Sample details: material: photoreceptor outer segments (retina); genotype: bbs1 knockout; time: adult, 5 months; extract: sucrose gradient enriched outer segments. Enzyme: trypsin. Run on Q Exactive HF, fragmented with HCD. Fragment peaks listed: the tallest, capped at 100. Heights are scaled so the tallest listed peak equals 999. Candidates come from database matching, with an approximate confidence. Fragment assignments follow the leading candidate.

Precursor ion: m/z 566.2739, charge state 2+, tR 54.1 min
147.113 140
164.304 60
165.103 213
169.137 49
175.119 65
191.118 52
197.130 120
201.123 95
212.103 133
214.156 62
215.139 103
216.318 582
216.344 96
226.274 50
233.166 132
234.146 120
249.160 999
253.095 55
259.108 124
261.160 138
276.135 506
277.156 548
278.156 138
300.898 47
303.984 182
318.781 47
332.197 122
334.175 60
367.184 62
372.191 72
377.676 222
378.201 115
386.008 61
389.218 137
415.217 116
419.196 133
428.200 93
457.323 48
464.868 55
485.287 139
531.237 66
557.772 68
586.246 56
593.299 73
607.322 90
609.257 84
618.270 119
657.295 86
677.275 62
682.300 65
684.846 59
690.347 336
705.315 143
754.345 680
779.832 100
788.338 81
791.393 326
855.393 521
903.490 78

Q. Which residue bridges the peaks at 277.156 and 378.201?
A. The gap equals 101.045 and corresponds to threonine (T), which has a residue mass of 101.048.

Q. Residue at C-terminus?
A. K, that is, lysine.

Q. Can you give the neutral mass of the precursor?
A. Applying (m/z − 1.00728) × 2 yields 1130.533 Da.

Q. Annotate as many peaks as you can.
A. 147.113 -> y1, 234.146 -> y2, 657.295 -> y5, 754.345 -> y6, 377.676 -> y6++, 855.393 -> y7, 428.200 -> y7++, 277.156 -> b2, 378.201 -> b3, 690.347 -> y6-CH4SO, 791.393 -> y7-CH4SO, 419.196 -> y7-H2O++, 249.160 -> a2

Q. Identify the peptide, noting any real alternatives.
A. YLTPFM[+15.9949]ESK
Confidence: 98%
Close rivals: -